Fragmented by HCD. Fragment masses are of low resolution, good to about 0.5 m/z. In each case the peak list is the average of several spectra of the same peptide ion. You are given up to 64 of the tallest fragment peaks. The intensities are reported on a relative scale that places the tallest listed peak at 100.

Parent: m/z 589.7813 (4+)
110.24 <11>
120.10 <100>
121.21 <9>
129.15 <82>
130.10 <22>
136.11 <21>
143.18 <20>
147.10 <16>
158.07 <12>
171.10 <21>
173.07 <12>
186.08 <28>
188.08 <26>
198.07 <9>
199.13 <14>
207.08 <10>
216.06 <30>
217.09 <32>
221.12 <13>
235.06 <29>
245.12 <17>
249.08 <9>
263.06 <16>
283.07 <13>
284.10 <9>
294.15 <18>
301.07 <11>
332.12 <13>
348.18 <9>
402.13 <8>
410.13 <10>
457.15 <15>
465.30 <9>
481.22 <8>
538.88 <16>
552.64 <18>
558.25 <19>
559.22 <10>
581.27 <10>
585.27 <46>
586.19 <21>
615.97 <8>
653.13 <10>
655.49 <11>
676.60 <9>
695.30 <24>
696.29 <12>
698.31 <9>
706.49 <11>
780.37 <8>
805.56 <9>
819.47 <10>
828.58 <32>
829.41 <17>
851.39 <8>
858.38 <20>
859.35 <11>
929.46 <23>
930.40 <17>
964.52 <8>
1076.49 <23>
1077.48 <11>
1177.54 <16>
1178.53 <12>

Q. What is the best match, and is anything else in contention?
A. NTNADGKPFSFTFAYHTYFK
ID confidence: high, 99%

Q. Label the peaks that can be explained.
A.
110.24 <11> [?]
120.10 <100> [immonium F]
121.21 <9> [?]
129.15 <82> [y1-H2O]
130.10 <22> [?]
136.11 <21> [immonium Y]
143.18 <20> [?]
147.10 <16> [y1]
158.07 <12> [?]
171.10 <21> [?]
173.07 <12> [?]
186.08 <28> [?]
188.08 <26> [a2]
198.07 <9> [b2-H2O]
199.13 <14> [?]
207.08 <10> [?]
216.06 <30> [b2]
217.09 <32> [?]
221.12 <13> [?]
235.06 <29> [?]
245.12 <17> [?]
249.08 <9> [?]
263.06 <16> [?]
283.07 <13> [?]
284.10 <9> [?]
294.15 <18> [y2]
301.07 <11> [?]
332.12 <13> [?]
348.18 <9> [y5²⁺]
402.13 <8> [?]
410.13 <10> [?]
457.15 <15> [y3]
465.30 <9> [y7²⁺ or y11-H2O³⁺]
481.22 <8> [?]
538.88 <16> [y8²⁺]
552.64 <18> [?]
558.25 <19> [y4]
559.22 <10> [?]
581.27 <10> [b11-H2O²⁺]
585.27 <46> [precursor-H2O⁴⁺]
586.19 <21> [?]
615.97 <8> [?]
653.13 <10> [?]
655.49 <11> [?]
676.60 <9> [y17³⁺]
695.30 <24> [y5]
696.29 <12> [y5 iso1]
698.31 <9> [?]
706.49 <11> [y11²⁺]
780.37 <8> [b8-H2O or y12²⁺]
805.56 <9> [?]
819.47 <10> [?]
828.58 <32> [y13²⁺]
829.41 <17> [?]
851.39 <8> [?]
858.38 <20> [y6]
859.35 <11> [y6 iso1]
929.46 <23> [y7]
930.40 <17> [y7 iso1]
964.52 <8> [?]
1076.49 <23> [y8]
1077.48 <11> [y8 iso1]
1177.54 <16> [y9]
1178.53 <12> [y9 iso1]

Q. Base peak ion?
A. The peak at m/z 120.10 comes from immonium F, that is, the immonium ion of phenylalanine.